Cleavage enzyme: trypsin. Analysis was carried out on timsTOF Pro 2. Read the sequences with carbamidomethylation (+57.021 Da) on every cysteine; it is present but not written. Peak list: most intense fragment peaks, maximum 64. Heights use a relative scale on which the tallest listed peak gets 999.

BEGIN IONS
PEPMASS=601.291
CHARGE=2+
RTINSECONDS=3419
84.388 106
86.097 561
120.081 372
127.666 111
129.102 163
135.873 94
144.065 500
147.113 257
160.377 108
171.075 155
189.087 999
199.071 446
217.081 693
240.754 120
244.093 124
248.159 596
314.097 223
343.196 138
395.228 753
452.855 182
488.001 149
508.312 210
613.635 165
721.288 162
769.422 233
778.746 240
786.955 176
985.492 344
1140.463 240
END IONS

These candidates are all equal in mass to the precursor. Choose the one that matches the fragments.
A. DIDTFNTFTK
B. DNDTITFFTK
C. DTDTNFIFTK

DTDTNFIFTK, listed as C.

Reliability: 0.99
Annotation:
L/I immonium	86.097
F immonium	120.081
y1-18	129.102
y1	147.113
a2	189.087
b2-18	199.071
b2	217.081
y2	248.159
b3-18	314.097
y3	395.228
y4	508.312
y6	769.422
y8	985.492